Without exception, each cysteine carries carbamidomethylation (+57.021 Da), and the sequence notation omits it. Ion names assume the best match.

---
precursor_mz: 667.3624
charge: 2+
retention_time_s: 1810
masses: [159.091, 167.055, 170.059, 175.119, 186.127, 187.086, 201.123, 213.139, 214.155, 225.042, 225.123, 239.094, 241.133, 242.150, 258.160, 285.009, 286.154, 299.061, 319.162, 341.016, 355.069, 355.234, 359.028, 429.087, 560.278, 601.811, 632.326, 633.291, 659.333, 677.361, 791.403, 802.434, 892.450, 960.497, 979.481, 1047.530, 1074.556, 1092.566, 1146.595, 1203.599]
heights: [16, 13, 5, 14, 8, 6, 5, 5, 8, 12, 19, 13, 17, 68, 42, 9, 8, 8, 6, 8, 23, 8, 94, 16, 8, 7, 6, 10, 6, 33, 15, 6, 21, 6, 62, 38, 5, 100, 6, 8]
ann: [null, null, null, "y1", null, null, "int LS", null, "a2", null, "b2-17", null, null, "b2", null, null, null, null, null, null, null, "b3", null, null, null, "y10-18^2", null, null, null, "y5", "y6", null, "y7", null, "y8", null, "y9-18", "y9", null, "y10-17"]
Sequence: LQLSTNPYLER (near certain, 99%)
PTMs: none | Elemental formula: C59H96N16O19 | Cleavages seen: 6 of 10 | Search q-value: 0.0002 | Observed mass: 1332.710 Da | Order taken from the database: L1-Q2, P7-E10
Apparently also in the isolation window: WVSGTGIEAIGDK, charge 2, m/z 666.84; its peaks: b2 at 286.154; y3 at 319.162; y6 at 632.326; y8 at 802.434; y10 at 960.497; y11 at 1047.530; y12 at 1146.595

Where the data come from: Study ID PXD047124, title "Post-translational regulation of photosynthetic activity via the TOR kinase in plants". Sample origin: Nicotiana benthamiana. Recorded for this sample: material: leaf; treatment: biotin labelling; time: 30 min; extract: streptavidin enrichment of biotinylated proteins. Peptides were generated by digestion with trypsin. Instrument: Q Exactive (fragmentation by HCD).